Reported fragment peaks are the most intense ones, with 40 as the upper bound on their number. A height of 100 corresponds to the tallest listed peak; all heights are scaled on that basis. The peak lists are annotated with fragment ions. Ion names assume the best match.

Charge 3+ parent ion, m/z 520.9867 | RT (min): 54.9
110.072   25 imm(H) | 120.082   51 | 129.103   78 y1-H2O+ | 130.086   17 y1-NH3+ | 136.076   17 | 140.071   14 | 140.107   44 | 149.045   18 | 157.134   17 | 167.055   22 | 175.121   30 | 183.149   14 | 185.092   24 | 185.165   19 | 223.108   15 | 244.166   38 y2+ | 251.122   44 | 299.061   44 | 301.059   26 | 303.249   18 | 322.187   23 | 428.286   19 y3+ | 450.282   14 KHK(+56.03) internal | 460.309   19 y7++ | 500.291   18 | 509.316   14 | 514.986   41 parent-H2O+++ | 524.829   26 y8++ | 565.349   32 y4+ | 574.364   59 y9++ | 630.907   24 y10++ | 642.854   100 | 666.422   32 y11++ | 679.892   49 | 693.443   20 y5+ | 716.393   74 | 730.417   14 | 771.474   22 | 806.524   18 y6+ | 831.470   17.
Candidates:
- QTALVELLKHK(+56.03)PK (0.85)
PTMs: propionylation on K11; Formula: C72H125N19O19; Monoisotopic mass: 1559.9399 Da; Precursor error: -1.1 ppm; Intensity explained: 38%; Bonds covered: 10 of 12; Taxon: Bos taurus; Measured neutral mass: 1559.938 Da; Order taken from the database: Q1-T2, P12-K13

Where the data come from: Sample species: Homo sapiens. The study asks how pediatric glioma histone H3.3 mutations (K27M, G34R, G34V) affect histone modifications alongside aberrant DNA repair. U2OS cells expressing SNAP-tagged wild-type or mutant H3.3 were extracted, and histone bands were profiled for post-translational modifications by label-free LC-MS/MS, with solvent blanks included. Experimental condition: strain: U2OS; material: cells (histone gel bands from total extract). The digestion used trypsin. Instrument used: Q Exactive HF. Fragmentation used: HCD.